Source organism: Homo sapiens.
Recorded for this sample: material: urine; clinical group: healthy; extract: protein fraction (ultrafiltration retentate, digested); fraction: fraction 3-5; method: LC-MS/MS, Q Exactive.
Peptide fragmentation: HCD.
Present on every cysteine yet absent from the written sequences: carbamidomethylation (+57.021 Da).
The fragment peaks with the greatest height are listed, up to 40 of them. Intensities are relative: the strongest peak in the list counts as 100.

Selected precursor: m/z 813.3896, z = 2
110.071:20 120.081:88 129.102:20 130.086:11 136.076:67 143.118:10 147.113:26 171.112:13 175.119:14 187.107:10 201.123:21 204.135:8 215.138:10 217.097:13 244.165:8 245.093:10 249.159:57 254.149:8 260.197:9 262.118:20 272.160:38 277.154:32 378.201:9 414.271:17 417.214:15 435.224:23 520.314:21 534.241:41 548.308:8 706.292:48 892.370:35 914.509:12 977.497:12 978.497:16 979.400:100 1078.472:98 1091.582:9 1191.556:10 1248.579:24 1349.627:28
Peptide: YLTGIVSWGDACGAR
Est. probability: 0.99
Chemical formula: C71H108N20O22S
Bond coverage: 9 of 14
Protein: Prostasin (PRSS8, Q16651)
Location: 251-265
Order not shown by the fragments: Y1-L2, G9-D10, A11-A14
Fragment matches: [(136.076, "Imm-Y"), (143.118, "GI-28 internal"), (171.112, "GI internal"), (175.119, "y1"), (187.107, "VS internal"), (215.138, "LT internal"), (249.159, "a2"), (254.149, "LTG-18 internal"), (272.160, "LTG internal"), (277.154, "b2"), (378.201, "b3"), (417.214, "b4-18"), (435.224, "b4"), (520.314, "a5"), (534.241, "y5"), (548.308, "b5"), (706.292, "y7"), (892.370, "y8"), (979.400, "y9"), (1078.472, "y10"), (1191.556, "y11"), (1248.579, "y12"), (1349.627, "y13")]